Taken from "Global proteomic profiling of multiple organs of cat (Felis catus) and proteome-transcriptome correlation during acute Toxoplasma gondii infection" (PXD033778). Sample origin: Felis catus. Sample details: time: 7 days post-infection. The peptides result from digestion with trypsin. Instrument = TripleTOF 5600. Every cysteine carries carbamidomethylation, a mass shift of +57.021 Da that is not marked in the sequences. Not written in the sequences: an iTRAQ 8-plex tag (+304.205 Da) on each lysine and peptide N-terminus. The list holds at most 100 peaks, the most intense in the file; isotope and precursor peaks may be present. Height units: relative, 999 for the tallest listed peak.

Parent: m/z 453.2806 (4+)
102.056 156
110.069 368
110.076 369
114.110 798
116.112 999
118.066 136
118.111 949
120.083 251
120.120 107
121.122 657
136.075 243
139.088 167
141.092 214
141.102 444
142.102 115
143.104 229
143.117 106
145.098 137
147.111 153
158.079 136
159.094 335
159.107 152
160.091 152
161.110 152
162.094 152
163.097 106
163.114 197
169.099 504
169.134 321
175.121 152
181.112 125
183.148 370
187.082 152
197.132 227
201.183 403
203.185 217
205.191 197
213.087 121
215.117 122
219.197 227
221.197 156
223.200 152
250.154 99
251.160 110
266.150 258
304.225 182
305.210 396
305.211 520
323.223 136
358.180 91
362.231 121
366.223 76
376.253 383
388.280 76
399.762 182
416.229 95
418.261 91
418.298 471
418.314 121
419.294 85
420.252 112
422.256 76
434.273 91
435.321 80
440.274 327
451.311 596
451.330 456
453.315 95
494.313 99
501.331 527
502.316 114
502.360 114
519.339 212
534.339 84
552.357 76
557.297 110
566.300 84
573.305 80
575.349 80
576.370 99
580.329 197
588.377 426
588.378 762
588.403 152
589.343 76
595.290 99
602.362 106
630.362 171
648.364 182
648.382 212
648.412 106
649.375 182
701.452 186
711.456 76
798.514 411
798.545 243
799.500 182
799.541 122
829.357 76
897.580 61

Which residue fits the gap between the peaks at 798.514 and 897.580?
Observed difference: 99.066. Matching residue: valine (V). Residue mass: 99.068.

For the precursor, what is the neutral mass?
Neutral mass: 1809.093 Da; formula: (m/z − 1.00728) × 4.

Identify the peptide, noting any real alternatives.
  LTEPAPVPIHK, 99%

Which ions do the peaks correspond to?
y1 +K = 451.311, y2 +H = 588.377, y3 +I = 701.452, y4 +P = 798.514, y4++ = 399.762, y5 +V = 897.580, b1 +L = 418.298, b2 +T = 519.339, b3 +E = 648.382, b2-H2O = 501.331, E immonium = 102.056, H immonium = 110.069, intact tag = 305.211, reporter = 114.110, reporter = 116.112, reporter = 118.111, reporter = 120.120, reporter = 121.122